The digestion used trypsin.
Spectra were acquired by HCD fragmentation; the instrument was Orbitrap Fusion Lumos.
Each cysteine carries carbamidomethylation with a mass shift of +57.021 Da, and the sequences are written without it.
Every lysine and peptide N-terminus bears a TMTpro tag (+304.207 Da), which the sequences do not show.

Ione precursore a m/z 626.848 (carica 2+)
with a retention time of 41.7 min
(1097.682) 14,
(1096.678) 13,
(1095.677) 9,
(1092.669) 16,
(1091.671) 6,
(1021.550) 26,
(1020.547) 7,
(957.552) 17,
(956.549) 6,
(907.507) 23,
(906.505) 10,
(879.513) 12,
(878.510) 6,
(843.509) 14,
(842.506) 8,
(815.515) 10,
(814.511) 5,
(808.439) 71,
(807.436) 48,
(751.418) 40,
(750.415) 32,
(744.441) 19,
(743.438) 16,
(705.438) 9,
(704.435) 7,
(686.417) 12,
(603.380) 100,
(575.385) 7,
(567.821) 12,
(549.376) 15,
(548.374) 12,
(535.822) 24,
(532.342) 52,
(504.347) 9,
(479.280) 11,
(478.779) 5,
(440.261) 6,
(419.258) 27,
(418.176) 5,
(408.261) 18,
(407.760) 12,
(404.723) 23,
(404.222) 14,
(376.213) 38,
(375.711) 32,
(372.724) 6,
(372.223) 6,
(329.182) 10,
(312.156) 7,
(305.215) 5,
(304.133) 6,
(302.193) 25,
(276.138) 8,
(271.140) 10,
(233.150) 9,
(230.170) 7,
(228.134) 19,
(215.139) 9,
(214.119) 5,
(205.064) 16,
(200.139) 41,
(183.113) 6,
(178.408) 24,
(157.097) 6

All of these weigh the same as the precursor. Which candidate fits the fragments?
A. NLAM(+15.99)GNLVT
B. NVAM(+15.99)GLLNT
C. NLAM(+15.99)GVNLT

Option C: NLAM(+15.99)GVNLT. Matched b and y ions stand at 5 for A, 2 for B and 8 for C.

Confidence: 99%
Annotated peaks:
| m/z | ion |
|---|---|
| 233.150 | y2 |
| 419.258 | b1 |
| 532.342 | b2 |
| 603.380 | b3 |
| 750.415 | b4 |
| 807.436 | b5 |
| 906.505 | b6 |
| 1020.547 | b7 |
| 215.139 | y2-H2O |
| 329.182 | y3-H2O |
| 686.417 | b4-CH4SO |
| 743.438 | b5-CH4SO |
| 842.506 | b6-CH4SO |
| 956.549 | b7-CH4SO |
| 504.347 | a2 |
| 575.385 | a3 |
| 878.510 | a6 |
| 271.140 | int(GVN) |
| 304.133 | int(M(+15.99)GV) |
| 418.176 | int(M(+15.99)GVN) |
| 305.215 | whole tag |